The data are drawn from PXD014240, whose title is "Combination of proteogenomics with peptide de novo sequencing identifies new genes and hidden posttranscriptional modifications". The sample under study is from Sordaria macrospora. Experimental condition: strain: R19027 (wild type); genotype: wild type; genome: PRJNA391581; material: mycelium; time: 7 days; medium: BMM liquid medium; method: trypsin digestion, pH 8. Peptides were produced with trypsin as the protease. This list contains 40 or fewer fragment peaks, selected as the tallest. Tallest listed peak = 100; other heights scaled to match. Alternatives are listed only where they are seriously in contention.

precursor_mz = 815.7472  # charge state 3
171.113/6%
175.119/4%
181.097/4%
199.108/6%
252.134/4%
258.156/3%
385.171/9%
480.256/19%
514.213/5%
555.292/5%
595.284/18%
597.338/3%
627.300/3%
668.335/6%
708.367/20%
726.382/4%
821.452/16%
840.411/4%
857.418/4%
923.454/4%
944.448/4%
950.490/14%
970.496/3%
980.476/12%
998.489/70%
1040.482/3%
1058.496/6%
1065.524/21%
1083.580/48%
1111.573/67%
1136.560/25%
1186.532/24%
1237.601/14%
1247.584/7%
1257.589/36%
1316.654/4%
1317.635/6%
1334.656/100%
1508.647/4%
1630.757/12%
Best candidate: TRPLEEGGTGIPTADELLDAYAR (high)
Mods: none
Molecular formula: C105H169N29O38
Mass error: +0.6 ppm
Bond coverage: 15 of 22
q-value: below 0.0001
Source protein: CP-type G domain-containing protein (SMACR_04423, A0A8S8ZPW4)
Position in protein: 445-467
Observed mass: 2444.220 Da
Peaks accounted for:
171.113/6% (internal GI)
175.119/4% (y1)
181.097/4% (internal PT-H2O)
199.108/6% (internal PT)
252.134/4% (n/a)
258.156/3% (b2)
385.171/9% (internal PTAD)
480.256/19% (y4)
514.213/5% (internal PTADE)
555.292/5% (n/a)
595.284/18% (y5)
597.338/3% (b5)
627.300/3% (internal PTADEL)
668.335/6% (n/a)
708.367/20% (y6)
726.382/4% (b6)
821.452/16% (y7)
840.411/4% (b8)
857.418/4% (n/a)
923.454/4% (b9-H2O)
944.448/4% (n/a)
950.490/14% (y8)
970.496/3% (a10)
980.476/12% (b10-H2O)
998.489/70% (b10)
1040.482/3% (n/a)
1058.496/6% (n/a)
1065.524/21% (y9)
1083.580/48% (a11)
1111.573/67% (b11)
1136.560/25% (y10)
1186.532/24% (n/a)
1237.601/14% (y11)
1247.584/7% (n/a)
1257.589/36% (n/a)
1316.654/4% (y12-H2O)
1317.635/6% (y12-NH3)
1334.656/100% (y12)
1508.647/4% (n/a)
1630.757/12% (n/a)